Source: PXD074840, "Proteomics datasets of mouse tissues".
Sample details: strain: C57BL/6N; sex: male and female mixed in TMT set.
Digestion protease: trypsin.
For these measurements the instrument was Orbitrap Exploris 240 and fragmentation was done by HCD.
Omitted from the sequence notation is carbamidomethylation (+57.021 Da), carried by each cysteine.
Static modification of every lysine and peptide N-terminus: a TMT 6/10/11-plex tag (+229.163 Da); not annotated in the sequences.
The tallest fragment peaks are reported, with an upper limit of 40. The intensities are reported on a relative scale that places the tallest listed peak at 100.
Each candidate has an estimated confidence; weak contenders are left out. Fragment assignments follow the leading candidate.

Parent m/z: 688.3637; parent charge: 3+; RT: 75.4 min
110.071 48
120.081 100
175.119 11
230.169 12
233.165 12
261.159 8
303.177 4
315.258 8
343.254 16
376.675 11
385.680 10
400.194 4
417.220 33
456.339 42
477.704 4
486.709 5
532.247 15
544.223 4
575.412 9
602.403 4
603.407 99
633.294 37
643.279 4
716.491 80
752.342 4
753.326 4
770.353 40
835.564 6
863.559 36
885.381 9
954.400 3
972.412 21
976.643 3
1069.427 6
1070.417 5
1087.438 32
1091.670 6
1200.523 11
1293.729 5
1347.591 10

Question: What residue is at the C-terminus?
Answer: R, that is, arginine.

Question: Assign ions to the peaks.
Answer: imm. H 110.07; imm. F 120.08; y(1) 175.12; tag ion 230.17; internal-LF-CO 233.17; internal-LF 261.16; y(2) 303.18; a(1) 315.26; b(1) 343.25; y(6)-H2O 2+ 376.68; y(6) 2+ 385.68; y(3)-NH3 400.19; y(3) 417.22; b(2) 456.34; y(8)-H2O 2+ 477.70; y(8) 2+ 486.71; y(4) 532.25; y(9) 2+ 544.22; a(3) 575.41; b(3) 603.41; y(5) 633.29; b(4) 716.49; y(6)-H2O 752.34; y(6)-NH3 753.33; y(6) 770.35; a(5) 835.56; b(5) 863.56; y(7) 885.38; y(8)-H2O 954.40; y(8) 972.41; b(6) 976.64; y(9)-H2O 1069.43; y(9)-NH3 1070.42; y(9) 1087.44; b(7) 1091.67; y(10) 1200.52; b(9) 1293.73; y(11) 1347.59

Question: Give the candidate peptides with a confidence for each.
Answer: ILFIFIDSDHTDNQR
Confidence: very high, 99%
Lower-ranked matches: -

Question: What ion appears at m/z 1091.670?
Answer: m/z 1091.670: b(7), the first 7 residues (ILFIFID), charge 1+.

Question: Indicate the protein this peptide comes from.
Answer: Protein disulfide-isomerase (P4hb, P09103), residues 288 to 302.